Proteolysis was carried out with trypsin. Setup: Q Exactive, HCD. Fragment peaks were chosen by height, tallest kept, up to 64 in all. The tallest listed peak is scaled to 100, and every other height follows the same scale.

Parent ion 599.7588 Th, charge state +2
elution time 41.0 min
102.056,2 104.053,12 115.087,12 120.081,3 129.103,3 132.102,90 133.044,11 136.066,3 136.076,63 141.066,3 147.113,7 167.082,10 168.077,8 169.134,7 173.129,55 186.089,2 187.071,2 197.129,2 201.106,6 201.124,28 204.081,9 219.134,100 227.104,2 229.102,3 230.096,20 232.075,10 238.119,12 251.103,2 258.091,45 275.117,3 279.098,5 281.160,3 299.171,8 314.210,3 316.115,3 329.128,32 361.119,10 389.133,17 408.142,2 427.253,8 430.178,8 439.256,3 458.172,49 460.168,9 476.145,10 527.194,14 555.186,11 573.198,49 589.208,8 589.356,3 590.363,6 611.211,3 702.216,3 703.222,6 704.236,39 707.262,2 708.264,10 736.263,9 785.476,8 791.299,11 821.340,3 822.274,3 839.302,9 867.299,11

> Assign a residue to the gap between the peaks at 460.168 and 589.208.
With a residue mass of 129.043, glutamate (E) matches the gap of 129.040.

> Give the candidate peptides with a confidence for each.
MPC(cam)AEDYLSL
How sure: 99%

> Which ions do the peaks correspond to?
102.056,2 [immonium E] 104.053,12 [immonium M] 115.087,12 [unassigned] 120.081,3 [unassigned] 129.103,3 [unassigned] 132.102,90 [y1] 133.044,11 [immonium C(cam)] 136.066,3 [unassigned] 136.076,63 [immonium Y] 141.066,3 [unassigned] 147.113,7 [unassigned] 167.082,10 [unassigned] 168.077,8 [unassigned] 169.134,7 [unassigned] 173.129,55 [unassigned] 186.089,2 [unassigned] 187.071,2 [unassigned] 197.129,2 [unassigned] 201.106,6 [a2] 201.124,28 [y2-H2O] 204.081,9 [int. C(cam)A-CO] 219.134,100 [y2] 227.104,2 [unassigned] 229.102,3 [b2] 230.096,20 [int. PC(cam)-CO] 232.075,10 [int. C(cam)A] 238.119,12 [unassigned] 251.103,2 [int. DY-CO] 258.091,45 [int. PC(cam)] 275.117,3 [unassigned] 279.098,5 [int. DY] 281.160,3 [unassigned] 299.171,8 [unassigned] 314.210,3 [y3-H2O] 316.115,3 [int. AED] 329.128,32 [int. PC(cam)A] 361.119,10 [int. C(cam)AE] 389.133,17 [b3] 408.142,2 [int. EDY] 427.253,8 [unassigned] 430.178,8 [unassigned] 439.256,3 [unassigned] 458.172,49 [int. PC(cam)AE] 460.168,9 [b4] 476.145,10 [int. C(cam)AED] 527.194,14 [unassigned] 555.186,11 [unassigned] 573.198,49 [int. PC(cam)AED] 589.208,8 [b5] 589.356,3 [unassigned] 590.363,6 [unassigned] 611.211,3 [unassigned] 702.216,3 [unassigned] 703.222,6 [unassigned] 704.236,39 [b6] 707.262,2 [unassigned] 708.264,10 [unassigned] 736.263,9 [int. PC(cam)AEDY] 785.476,8 [unassigned] 791.299,11 [unassigned] 821.340,3 [unassigned] 822.274,3 [unassigned] 839.302,9 [a7] 867.299,11 [b7]